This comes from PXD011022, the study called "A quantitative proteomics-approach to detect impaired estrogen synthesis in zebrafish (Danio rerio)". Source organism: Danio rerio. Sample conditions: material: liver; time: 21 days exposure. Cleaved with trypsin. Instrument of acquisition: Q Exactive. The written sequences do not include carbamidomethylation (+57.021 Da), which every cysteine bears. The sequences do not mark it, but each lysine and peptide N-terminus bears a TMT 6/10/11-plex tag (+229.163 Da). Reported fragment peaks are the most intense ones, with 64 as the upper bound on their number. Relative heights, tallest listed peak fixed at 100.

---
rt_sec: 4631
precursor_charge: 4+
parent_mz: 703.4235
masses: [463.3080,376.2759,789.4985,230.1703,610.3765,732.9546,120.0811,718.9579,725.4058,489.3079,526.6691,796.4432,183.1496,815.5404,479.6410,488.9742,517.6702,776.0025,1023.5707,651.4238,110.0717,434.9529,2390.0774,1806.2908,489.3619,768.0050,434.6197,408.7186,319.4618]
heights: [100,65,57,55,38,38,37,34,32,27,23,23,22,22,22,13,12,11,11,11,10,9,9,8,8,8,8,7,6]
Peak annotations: 376.2759 = y1+ +K, 463.3080 = y2+ +S, 610.3765 = y3+ +F, 725.4058 = y4+ +D, 796.4432 = y5+ +A, 1023.5707 = y8+ +GGL, 815.5404 = b3+ +KLD, 651.4238 = b5++ +KE, 434.6197 = b5+++, 732.9546 = b6++ +Y, 488.9742 = b6+++, 789.4985 = b7++ +L, 526.6691 = b7+++, 120.0811 = imm F, 230.1703 = whole tag, 434.9529 = b5+++ 13C
Possible identities:
#1 KLDKEYLPIGGLADFSK (99%)
Precursor mass error: -4.1 ppm | Bond coverage: 10 of 16 | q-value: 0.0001 | From protein: Aspartate aminotransferase, mitochondrial (got2a, Q7SYK7) | Organism: Danio rerio | Measured neutral mass: 2809.665 Da | Order not fixed by the main ion series: K1-D3, K4-E5, P8-I9, G10-L12